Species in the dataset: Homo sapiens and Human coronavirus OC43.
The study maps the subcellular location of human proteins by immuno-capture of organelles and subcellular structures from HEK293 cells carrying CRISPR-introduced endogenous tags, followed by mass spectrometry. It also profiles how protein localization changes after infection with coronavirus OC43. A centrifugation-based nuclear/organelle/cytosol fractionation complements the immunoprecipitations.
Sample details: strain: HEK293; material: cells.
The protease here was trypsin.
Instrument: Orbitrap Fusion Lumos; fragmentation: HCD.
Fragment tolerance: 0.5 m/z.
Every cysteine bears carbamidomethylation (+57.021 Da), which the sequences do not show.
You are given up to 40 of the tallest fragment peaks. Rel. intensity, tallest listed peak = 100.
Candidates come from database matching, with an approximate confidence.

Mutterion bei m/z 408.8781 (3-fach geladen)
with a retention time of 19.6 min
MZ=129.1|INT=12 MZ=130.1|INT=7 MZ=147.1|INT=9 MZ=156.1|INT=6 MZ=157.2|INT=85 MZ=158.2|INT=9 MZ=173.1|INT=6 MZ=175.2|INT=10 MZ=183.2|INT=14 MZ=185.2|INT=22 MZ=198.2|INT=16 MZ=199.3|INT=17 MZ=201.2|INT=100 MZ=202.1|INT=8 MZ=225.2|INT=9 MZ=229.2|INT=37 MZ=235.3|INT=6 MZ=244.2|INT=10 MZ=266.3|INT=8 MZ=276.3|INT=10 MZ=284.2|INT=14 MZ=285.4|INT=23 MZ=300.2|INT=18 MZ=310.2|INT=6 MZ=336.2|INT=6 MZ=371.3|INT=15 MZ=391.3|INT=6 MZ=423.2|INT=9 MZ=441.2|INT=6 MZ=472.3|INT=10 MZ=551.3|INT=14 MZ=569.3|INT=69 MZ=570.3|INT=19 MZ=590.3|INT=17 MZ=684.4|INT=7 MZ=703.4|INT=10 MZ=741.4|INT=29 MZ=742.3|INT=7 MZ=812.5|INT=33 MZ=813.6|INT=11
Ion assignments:
y1: 147.1
y2: 284.2
y3: 371.3
y4: 472.3
y5: 569.3
y5 2+: 285.4
y6: 684.4
y6 3+: 229.2
y7: 741.4
y8: 812.5
b2: 185.2
b3: 300.2
y1-H2O: 129.1
y2-H2O: 266.3
y5-H2O: 551.3
a2: 157.2
y5 isotope: 570.3
y7 isotope: 742.3
y8 isotope: 813.6
Interpretation: ALDLAGDPTSHK
How sure: firm
Close rivals: n/a
PTMs: none | Formula: C52H85N15O19 | Calculated mass: 1223.6146 Da | Error: -1.7 ppm | Matched intensity: 61% | Bonds covered: 10 of 11 | Measured neutral mass: 1223.612 Da